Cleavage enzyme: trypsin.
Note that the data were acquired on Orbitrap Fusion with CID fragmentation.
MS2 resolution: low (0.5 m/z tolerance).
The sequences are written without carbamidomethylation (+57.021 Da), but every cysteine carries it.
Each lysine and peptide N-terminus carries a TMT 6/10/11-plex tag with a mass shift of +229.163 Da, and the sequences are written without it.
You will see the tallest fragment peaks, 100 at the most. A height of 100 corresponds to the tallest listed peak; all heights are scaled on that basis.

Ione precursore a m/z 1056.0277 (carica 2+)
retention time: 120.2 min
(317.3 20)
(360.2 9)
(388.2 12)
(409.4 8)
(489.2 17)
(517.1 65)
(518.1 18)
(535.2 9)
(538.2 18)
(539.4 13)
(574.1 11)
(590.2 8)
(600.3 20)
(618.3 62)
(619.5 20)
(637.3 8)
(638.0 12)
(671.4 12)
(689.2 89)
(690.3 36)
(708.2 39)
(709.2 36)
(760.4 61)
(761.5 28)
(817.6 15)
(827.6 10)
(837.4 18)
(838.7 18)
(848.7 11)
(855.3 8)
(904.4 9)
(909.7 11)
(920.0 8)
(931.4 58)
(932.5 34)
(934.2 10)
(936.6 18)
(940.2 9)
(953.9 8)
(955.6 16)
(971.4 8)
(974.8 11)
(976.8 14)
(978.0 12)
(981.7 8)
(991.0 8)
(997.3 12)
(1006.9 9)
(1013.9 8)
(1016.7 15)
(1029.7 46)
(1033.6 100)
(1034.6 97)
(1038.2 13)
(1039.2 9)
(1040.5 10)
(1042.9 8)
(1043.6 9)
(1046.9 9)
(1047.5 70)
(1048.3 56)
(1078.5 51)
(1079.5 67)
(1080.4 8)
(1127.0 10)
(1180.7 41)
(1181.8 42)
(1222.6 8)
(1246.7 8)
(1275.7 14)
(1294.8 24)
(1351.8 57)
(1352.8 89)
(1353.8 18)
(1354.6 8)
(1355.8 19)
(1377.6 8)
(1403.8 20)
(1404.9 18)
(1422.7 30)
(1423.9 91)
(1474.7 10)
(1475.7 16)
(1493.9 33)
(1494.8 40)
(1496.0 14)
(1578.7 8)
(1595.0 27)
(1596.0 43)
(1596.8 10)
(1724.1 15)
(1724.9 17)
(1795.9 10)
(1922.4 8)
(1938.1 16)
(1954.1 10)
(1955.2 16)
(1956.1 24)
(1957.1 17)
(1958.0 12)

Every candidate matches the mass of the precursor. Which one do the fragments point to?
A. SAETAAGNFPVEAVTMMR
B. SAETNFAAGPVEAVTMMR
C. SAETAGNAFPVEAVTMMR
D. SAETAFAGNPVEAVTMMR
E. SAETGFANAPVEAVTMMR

A; SAETAAGNFPVEAVTMMR. Matched b and y ions per candidate: 24 for A, 17 for B, 20 for C, 21 for D and 16 for E.

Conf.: 0.99
Labelled peaks: 317.3 b1 | 360.2 a2 | 388.2 b2 | 489.2 a3 | 517.1 b3 or y9²⁺ | 538.2 y4 | 590.2 a4 | 600.3 b4-H2O | 618.3 b4 | 637.3 y5 | 671.4 b5-H2O | 689.2 b5 | 690.3 b5 iso1 | 708.2 y6 | 760.4 b6 | 761.5 b6 iso1 | 817.6 b7 | 837.4 y7 | 931.4 b8 | 932.5 b8 iso1 | 936.6 y8 | 1033.6 y9 | 1046.9 precursor-H2O²⁺ | 1078.5 b9 | 1180.7 y10 | 1294.8 y11 | 1351.8 y12 | 1403.8 b12 | 1404.9 b12 iso1 | 1422.7 y13 | 1474.7 b13 | 1475.7 y14-H2O | 1493.9 y14 | 1595.0 y15